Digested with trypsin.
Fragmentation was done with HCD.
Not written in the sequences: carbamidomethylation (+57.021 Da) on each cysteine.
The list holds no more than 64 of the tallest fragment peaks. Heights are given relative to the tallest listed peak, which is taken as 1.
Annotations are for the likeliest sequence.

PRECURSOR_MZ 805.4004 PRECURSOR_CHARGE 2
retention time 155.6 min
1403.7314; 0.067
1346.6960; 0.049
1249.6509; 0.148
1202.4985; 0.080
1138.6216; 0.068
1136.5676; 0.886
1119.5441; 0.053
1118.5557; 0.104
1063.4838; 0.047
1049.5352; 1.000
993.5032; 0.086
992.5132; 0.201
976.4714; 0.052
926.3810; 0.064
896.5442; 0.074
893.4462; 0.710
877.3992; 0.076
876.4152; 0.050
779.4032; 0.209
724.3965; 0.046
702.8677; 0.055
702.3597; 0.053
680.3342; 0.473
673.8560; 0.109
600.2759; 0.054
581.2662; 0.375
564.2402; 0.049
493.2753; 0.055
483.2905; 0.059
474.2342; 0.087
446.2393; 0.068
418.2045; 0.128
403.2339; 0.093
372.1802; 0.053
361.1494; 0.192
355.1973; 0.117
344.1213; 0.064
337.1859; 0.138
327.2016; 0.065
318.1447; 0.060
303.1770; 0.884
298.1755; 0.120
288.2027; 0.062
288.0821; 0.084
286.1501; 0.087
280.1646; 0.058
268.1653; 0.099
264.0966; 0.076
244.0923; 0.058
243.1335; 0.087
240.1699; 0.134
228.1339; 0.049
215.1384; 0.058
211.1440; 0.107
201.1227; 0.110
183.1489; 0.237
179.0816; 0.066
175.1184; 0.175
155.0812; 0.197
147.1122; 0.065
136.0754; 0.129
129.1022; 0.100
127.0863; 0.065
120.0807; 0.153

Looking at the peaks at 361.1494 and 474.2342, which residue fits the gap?
The residue matching the gap of 113.0848 is leucine or isoleucine (L/I), residue mass 113.0841.

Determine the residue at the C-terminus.
Arginine, R.

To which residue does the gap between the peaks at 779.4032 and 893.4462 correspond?
The interval measures 114.0430 and matches asparagine (N), residue mass 114.0429.

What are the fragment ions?
y9 1049.54
y10 1136.57
y2 303.18
y7 893.45
y5 680.33
y4 581.27
int PL-28 183.15
y6 779.40
y8 992.51
int GP 155.08
b3 361.15
y1 175.12
y11 1249.65
immonium Y 136.08
y3 418.20
int PLS 298.18
int GPLS 355.20
int LS 201.12
y12(2+) 673.86
int PL 211.14
y10-18 1118.56
int GPL 268.17
y2-17 286.15
b4 474.23
b2 264.10
a4 446.24
y13 1403.73
a1 179.08
int GP-28 127.09
int DQ 244.09
int PLS-18 280.16
y13(2+) iso1 702.87
b6-18 600.28
y10-17 1119.54
y13(2+) 702.36
y7-17 876.42
y4-17 564.24
y12 1346.70

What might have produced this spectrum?
[+43.0058]-YGPLSGVNVVYDQR (confidence 0.99)

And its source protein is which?
Transformer-2 protein homolog alpha (TRA2A, Q13595), residues 142 to 155.